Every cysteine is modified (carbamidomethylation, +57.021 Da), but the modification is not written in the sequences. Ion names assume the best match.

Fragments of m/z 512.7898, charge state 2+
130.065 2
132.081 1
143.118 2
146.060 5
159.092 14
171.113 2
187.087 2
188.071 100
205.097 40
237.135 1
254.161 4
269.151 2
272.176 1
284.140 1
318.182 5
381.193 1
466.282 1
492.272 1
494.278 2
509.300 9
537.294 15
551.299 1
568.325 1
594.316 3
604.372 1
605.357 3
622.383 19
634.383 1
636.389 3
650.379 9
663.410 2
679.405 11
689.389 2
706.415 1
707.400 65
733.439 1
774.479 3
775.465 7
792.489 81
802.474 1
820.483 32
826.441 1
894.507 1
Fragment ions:
* 205.097 = y1
* 318.182 = y2
* 254.161 = b2
* 537.294 = b4
* 269.151 = b4 2+
* 650.379 = b5
* 707.400 = b6
* 820.483 = b7
* 187.087 = y1-H2O
* 237.135 = b2-NH3
* 689.389 = b6-H2O
* 802.474 = b7-H2O
* 509.300 = a4
* 622.383 = a5
* 679.405 = a6
* 792.489 = a7
* 143.118 = int. IG-CO
* 171.113 = int. IG
* 284.140 = int. PW
* 381.193 = int. PPW
* 494.278 = int. PPWI
* 551.299 = int. PPWIG
* 159.092 = imm. W
ID: RPPWIGLW
Estimated confidence: very strong
Mass error: -0.4 ppm
Share of listed intensity explained: 70%
Bonds covered: 5 of 7
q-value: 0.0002
Precursor neutral mass: 1023.565 Da
Specificity: one end was not made by the enzyme
Residues whose order the peaks leave open: R1-P2, P3-W4

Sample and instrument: Material from Caenorhabditis elegans was analysed. Proteolysis was carried out with chymotrypsin.